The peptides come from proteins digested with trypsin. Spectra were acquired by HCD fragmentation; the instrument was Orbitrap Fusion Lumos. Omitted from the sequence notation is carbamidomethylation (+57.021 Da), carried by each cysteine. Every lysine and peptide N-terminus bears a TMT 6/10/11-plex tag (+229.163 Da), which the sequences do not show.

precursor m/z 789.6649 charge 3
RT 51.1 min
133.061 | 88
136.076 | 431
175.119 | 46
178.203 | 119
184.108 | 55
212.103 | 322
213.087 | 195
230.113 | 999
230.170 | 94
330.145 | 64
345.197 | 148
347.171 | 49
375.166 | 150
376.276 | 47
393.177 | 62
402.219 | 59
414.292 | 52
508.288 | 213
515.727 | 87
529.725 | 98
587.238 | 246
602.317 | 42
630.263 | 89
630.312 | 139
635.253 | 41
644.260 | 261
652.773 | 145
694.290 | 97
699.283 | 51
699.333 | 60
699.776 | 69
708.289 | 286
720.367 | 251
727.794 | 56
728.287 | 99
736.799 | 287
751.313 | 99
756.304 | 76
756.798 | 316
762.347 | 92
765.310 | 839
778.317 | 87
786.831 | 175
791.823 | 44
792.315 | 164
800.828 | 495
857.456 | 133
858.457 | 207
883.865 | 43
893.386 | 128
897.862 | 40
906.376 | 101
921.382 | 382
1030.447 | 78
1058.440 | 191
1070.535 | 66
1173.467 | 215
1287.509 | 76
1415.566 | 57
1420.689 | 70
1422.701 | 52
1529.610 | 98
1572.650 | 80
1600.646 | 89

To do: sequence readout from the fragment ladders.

A precursor at m/z 789.6649 with charge 3+ means a neutral mass of 2365.973 Da.

y ladder as read from the C-terminus, with water plus a proton (19.018) as the base:
y1 133.061: +114.043 = N
y2 230.113: +97.052 = P
y3 393.177: +163.064 = Y
What remains between the final y ion and the whole peptide (MH+)? 1973.80 = a gap, left open

The b ions, taken from the N-terminus, build up from a proton (1.007):
b1 345.197: +344.190 = D with the terminal +229.16
b2 402.219: +57.022 = G
b4 630.312: +228.093 = maybe D + L/I, or E + V, or M + P, or N + N; order not shown
b6 921.382: +291.070 = maybe C(+57.02) + M; order not shown
b7 1058.440: +137.058 = H
b8 1173.467: +115.027 = D
b9 1287.509: +114.042 = N
b10 1415.566: +128.057 = Q
b(n) 1529.610: +114.044 = a gap consistent with N, or G + G
b(n) 1600.646: +71.036 = A

Between the cleavages of b 1600.646 and y 393.177, by the precursor mass: 374.16 = a gap, left open

Together the steps give DG{228.093}{291.070}HDNQ{114.044}A{374.16}YPN, with each open stretch written as its mass.

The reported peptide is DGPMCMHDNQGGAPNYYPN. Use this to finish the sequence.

PM weighs 228.093, for the gap of 228.093.
C(cam)M weighs 291.071, for the gap of 291.070.
GG weighs 114.043, for the gap of 114.044.
PNY weighs 374.159, for the gap of 374.16.
Total: 2365.972 Da calculated, 2365.973 Da from the precursor.

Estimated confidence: near certain
Peak labels:
y(2)	230.11
b(12)++	765.31
b(13)++	800.83
Y immonium	136.08
b(6)	921.38
y(2)-H2O	212.10
b(12)-NH3++	756.80
b(11)++	736.80
b(10)++	708.29
b(9)++	644.26
b(8)++	587.24
b(8)	1173.47
y(2)-NH3	213.09
b(7)	1058.44
b(13)-NH3++	792.32
y(3)-H2O	375.17
b(1)	345.20
b(4)	630.31
a(6)	893.39
b(15)++	906.38
b(11)-NH3++	728.29
b(12)	1529.61
b(7)++	529.73
tag ion	230.17
b(13)	1600.65
y(1)	133.06
a(13)	1572.65
a(7)	1030.45
b(12)-H2O++	756.30
b(9)	1287.51
b(10)-NH3++	699.78
y(3)	393.18
b(2)	402.22
b(10)	1415.57
b(11)-H2O++	727.79
b(10)-H2O++	699.28
b(13)-H2O++	791.82
a(4)	602.32
b(9)-H2O++	635.25
b(15)-NH3++	897.86